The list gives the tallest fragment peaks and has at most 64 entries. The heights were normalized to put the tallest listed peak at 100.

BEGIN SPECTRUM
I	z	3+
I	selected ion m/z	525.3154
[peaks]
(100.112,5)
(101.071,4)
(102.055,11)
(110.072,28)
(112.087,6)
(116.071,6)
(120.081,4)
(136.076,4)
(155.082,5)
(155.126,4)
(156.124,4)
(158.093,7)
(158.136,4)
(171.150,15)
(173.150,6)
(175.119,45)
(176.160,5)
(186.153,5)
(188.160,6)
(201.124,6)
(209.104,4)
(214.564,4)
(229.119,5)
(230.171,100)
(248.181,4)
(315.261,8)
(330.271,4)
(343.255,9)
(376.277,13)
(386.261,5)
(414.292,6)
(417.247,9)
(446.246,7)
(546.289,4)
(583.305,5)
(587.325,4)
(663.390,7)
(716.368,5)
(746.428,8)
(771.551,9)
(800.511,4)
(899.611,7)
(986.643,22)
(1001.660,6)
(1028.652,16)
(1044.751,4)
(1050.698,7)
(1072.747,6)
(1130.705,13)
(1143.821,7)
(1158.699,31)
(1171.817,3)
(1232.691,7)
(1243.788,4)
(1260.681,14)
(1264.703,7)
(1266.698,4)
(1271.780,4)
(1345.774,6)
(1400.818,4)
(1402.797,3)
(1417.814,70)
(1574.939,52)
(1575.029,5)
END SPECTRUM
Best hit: (+229.16)-LAK(+229.16)QEELER, probability 99%
Formula: C63[13C]8H122N16[15N]2O21; Error: +0.2 ppm; Explained intensity: 34%; Bonds covered: 7 of 8; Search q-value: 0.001
Assigned peaks:
* 175.119 = y1
* 417.247 = y3
* 546.289 = y4
* 343.255 = b1
* 414.292 = b2
* 771.551 = b3
* 899.611 = b4
* 1028.652 = b5
* 158.093 = y1-NH3
* 315.261 = a1
* 101.071 = Imm-Q
* 102.055 = Imm-E
* 112.087 = Imm-R-NH3
* 230.171 = tag ion

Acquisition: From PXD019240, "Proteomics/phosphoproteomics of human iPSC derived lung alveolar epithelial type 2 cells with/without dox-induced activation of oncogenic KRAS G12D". The sample was sourced from Homo sapiens. Sample details: strain: iPSC line with NKX2-1 GFP and SFTPC tdTomato reporters; material: iPSC-derived alveolar epithelial type 2 cells; genotype: doxycycline-inducible KRAS G12D in AAVS1; extract: whole proteome; tmt mix: doxycycline vs vehicle. The proteins were cleaved with trypsin. The spectra were recorded on Q Exactive HF-X. These are deconvoluted peaks, so an ion of higher charge, the precursor included, can appear at its 1+ m/z.